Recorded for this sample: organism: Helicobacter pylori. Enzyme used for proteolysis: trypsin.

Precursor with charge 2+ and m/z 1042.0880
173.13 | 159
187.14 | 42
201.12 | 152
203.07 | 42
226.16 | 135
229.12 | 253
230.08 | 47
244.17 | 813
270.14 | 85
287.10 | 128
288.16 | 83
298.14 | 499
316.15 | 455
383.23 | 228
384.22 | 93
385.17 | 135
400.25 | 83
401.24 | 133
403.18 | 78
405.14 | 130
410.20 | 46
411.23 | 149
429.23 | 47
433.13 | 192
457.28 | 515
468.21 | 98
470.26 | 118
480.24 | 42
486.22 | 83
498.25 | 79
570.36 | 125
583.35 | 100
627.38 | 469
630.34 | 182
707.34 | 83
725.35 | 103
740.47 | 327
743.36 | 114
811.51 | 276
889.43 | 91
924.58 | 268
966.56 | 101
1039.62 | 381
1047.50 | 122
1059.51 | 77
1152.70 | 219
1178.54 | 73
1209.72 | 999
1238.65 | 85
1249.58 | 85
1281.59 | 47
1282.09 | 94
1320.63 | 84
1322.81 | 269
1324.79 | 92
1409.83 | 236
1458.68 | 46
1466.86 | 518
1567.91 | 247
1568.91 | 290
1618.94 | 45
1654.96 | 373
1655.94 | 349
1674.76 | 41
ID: IDSISTGSLGLDLALGIGGVPK 0.99
Modified residues: none | Formula: C92H159N23O31 | Calculated mass: 2082.1572 Da | Precursor error: +2.0 ppm | Intensity explained: 73% | Bond coverage: 18 of 21 | Protein match: Protein RecA (recA, P42445) | Precursor neutral mass: 2082.161 Da | Order not fixed by the main ion series: I1-D2, G19-V20, P21-K22
Ion assignments: y2 at 244.17; y4 at 400.25; y5 at 457.28; y6 at 570.36; y7 at 627.38; y8 at 740.47; y9 at 811.51; y10 at 924.58; y11 at 1039.62; y12 at 1152.70; y13 at 1209.72; y14 at 1322.81; y15 at 1409.83; y16 at 1466.86; y17 at 1567.91; y18 at 1654.96; b2 at 229.12; b3 at 316.15; b4 at 429.23; y2-18 at 226.16; y4-17 at 383.23; b3-18 at 298.14; b4-18 at 411.23; b5-18 at 498.25; b8-18 at 743.36; a2 at 201.12; a3 at 288.16; a4 at 401.24; int. DS at 203.07; int. DSIS at 403.18; y17 13C at 1568.91